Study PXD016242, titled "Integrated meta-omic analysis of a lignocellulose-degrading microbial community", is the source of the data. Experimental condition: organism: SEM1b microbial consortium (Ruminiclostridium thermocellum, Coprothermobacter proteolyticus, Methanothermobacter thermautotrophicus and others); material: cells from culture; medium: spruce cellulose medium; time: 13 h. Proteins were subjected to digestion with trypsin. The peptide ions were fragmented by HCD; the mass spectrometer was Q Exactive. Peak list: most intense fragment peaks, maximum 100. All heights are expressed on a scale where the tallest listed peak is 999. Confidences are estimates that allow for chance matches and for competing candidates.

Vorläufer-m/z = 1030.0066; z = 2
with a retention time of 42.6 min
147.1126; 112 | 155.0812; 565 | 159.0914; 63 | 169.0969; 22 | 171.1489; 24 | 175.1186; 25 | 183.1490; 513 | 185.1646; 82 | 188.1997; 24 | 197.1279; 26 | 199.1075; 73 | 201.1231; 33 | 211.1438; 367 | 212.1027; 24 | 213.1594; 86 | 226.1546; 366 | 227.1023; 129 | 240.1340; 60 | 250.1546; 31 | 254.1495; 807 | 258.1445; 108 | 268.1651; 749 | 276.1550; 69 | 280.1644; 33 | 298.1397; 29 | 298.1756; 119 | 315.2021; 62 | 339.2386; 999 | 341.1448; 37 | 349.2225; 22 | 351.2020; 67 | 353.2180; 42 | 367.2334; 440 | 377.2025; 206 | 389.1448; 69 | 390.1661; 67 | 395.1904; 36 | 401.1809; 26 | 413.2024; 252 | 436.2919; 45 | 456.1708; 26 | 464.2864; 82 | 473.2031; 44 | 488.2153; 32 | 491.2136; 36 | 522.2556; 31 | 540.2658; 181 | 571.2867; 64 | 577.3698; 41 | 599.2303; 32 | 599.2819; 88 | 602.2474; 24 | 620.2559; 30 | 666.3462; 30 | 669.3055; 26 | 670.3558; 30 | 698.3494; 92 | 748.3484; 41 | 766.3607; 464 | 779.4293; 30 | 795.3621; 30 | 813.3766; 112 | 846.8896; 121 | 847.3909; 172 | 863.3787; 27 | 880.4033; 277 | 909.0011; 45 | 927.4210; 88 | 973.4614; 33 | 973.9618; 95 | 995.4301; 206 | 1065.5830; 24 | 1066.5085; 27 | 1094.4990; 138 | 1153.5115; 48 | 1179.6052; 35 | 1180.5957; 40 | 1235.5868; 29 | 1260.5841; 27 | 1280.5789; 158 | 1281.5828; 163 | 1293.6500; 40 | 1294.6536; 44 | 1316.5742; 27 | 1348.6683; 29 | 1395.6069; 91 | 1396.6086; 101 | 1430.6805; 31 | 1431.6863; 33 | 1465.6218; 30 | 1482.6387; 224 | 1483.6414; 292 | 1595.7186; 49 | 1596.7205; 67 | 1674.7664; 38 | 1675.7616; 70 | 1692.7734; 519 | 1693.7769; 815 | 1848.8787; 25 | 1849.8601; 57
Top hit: IPGVPISDWVDNPEYTEK (very strong)
Mods: none; Calculated mass: 2057.9946 Da; Bond coverage: 17 of 17; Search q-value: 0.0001; From protein: PAS/PAC sensor protein (Cthe_2166, A3DHD9); Position in protein: 282-299; Observed mass: 2057.999 Da
Fragment matches: 147.1126 = y1; 155.0812 = int. PG; 159.0914 = imm(W); 183.1490 = a2; 197.1279 = int. VP; 199.1075 = int. PE-CO; 201.1231 = int. IS; 211.1438 = b2; 212.1027 = int. NP; 227.1023 = int. PE; 250.1546 = b3-H2O; 254.1495 = int. PGV; 258.1445 = y2-H2O; 268.1651 = b3; 276.1550 = y2; 280.1644 = int. PIS-H2O; 298.1756 = int. PIS; 339.2386 = a4; 341.1448 = int. NPE; 349.2225 = b4-H2O; 351.2020 = int. PGVP; 367.2334 = b4; 377.2025 = y3; 389.1448 = int. SDW; 390.1661 = int. PEY; 401.1809 = int. DWV; 413.2024 = int. PISD; 436.2919 = a5; 456.1708 = int. DNPE; 464.2864 = b5; 488.2153 = int. SDWV; 491.2136 = int. PEYT; 522.2556 = y4-H2O; 540.2658 = y4; 577.3698 = b6; 599.2819 = int. PISDW; 620.2559 = int. PEYTE; 669.3055 = y5; 698.3494 = int. PISDWV; 748.3484 = y6-H2O; 766.3607 = y6; 779.4293 = b8; 846.8896 = y14^2; 847.3909 = y14^2 isotope; 863.3787 = y7-NH3; 880.4033 = y7; 973.4614 = y17^2; 995.4301 = y8; 1094.4990 = y9; 1179.6052 = b11; 1280.5789 = y10; 1281.5828 = y10 isotope; 1293.6500 = b12; 1294.6536 = b12 isotope; 1395.6069 = y11; 1396.6086 = y11 isotope; 1465.6218 = y12-NH3; 1482.6387 = y12; 1483.6414 = y12 isotope; 1595.7186 = y13; 1596.7205 = y13 isotope; 1674.7664 = y14-H2O; 1675.7616 = y14-H2O isotope; 1692.7734 = y14; 1693.7769 = y14 isotope; 1848.8787 = y16